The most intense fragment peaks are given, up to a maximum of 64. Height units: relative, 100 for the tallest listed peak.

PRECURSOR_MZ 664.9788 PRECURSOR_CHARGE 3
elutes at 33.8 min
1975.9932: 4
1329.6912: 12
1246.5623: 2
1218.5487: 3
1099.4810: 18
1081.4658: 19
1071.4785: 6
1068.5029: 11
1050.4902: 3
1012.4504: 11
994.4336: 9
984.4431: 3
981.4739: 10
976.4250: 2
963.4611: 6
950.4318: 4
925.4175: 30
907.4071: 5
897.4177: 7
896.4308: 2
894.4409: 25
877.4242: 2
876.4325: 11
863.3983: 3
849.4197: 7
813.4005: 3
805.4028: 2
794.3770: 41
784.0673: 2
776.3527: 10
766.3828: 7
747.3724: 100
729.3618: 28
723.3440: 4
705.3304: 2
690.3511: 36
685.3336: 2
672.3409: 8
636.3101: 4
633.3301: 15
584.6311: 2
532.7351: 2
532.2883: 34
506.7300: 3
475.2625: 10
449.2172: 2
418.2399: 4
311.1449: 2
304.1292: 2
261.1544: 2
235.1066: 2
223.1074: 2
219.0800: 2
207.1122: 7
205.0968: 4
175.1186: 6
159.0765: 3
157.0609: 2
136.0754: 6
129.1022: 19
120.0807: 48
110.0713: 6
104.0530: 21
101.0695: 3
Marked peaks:
* 101.0695 = immonium Q
* 104.0530 = immonium M
* 120.0807 = immonium F
* 136.0754 = immonium Y
* 159.0765 = int(SA)
* 175.1186 = y1
* 205.0968 = int(FG)
* 207.1122 = int(SF-CO)
* 219.0800 = int(MS)
* 223.1074 = a2
* 235.1066 = int(SF)
* 418.2399 = y4
* 475.2625 = y5
* 506.7300 = b9++
* 532.2883 = y6
* 633.3301 = y7
* 636.3101 = b5
* 672.3409 = y8-H2O
* 690.3511 = y8
* 705.3304 = b6-H2O
* 723.3440 = b6
* 729.3618 = y9-H2O
* 747.3724 = y9
* 766.3828 = a7
* 794.3770 = b7
* 863.3983 = y18-NH3++
* 876.4325 = y10-H2O
* 894.4409 = y10
* 897.4177 = a8
* 907.4071 = b8-H2O
* 925.4175 = b8
* 963.4611 = y11-H2O
* 981.4739 = y11
* 994.4336 = b9-H2O
* 1012.4504 = b9
* 1050.4902 = y12-H2O
* 1068.5029 = y12
* 1081.4658 = b10-H2O
* 1099.4810 = b10
Possible sequences:
#1 SYRQTSAMSSFGGTGGGSVR (very strong)
Modifications: none
Molecular formula: C81H129N27O30S
Precursor mass error: +1.3 ppm
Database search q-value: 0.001
Measured neutral mass: 1991.915 Da
Order taken from the database: S1-T5, G17-V19

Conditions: The biological source of the sample is Mus musculus. Experimental condition: extract: 80% acetonitrile supernatant, HLB solid phase extraction, reduced and alkylated peptides. The experiment did not involve protease digestion of the sample. These spectra were measured on Q Exactive.